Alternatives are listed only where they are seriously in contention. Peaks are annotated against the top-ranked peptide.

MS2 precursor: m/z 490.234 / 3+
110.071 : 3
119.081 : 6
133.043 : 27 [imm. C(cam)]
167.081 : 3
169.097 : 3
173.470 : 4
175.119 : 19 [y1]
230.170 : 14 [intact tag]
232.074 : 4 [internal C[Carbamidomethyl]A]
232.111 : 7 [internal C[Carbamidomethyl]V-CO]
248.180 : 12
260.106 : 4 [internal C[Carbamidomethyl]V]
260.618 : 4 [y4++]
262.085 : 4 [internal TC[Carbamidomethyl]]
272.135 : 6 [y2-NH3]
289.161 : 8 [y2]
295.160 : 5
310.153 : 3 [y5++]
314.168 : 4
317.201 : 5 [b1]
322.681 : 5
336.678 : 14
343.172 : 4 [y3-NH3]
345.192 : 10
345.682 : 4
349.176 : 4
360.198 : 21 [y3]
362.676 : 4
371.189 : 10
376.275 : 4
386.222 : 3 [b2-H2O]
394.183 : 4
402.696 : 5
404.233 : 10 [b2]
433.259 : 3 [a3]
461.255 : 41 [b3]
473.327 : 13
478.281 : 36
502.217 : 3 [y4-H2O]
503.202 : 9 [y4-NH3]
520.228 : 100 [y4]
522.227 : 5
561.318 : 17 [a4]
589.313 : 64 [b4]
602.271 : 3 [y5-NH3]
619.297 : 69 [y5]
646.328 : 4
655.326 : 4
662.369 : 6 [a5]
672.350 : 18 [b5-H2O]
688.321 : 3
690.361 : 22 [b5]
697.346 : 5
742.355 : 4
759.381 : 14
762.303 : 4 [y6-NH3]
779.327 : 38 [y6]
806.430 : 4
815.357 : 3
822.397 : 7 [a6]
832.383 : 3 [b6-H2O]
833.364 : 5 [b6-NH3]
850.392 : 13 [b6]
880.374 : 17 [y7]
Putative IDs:
1) [TMT6plex]-SSGQTC[Carbamidomethyl]VC[Carbamidomethyl]ANR, probability 99%
Mods: a TMT 6/10/11-plex tag on the N-terminus, carbamidomethylation on C6 and carbamidomethylation on C8; Formula: C53[13C]4H98N19[15N]O21S2; Calculated monoisotopic mass: 1467.6761 Da; Protein: Succinate-semialdehyde dehydrogenase (CTHT_0073510, G0SHV5); Position in protein: 290-300; Residues whose order the peaks leave open: none

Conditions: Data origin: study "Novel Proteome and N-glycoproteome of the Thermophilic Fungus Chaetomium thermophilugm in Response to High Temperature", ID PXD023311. Sample species: Thermochaetoides thermophila. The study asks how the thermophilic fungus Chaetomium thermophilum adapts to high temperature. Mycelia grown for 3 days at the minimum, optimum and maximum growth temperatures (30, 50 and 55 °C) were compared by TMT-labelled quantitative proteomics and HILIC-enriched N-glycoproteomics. Experimental condition: strain: CGMCC 3.17990; material: mycelium; medium: CCM medium; time: 3 days growth; temperature: 30, 50 and 55 °C mixed in one TMT set; fraction: 3. The sample was digested using trypsin. Instrument: Q Exactive Plus; fragmentation: HCD.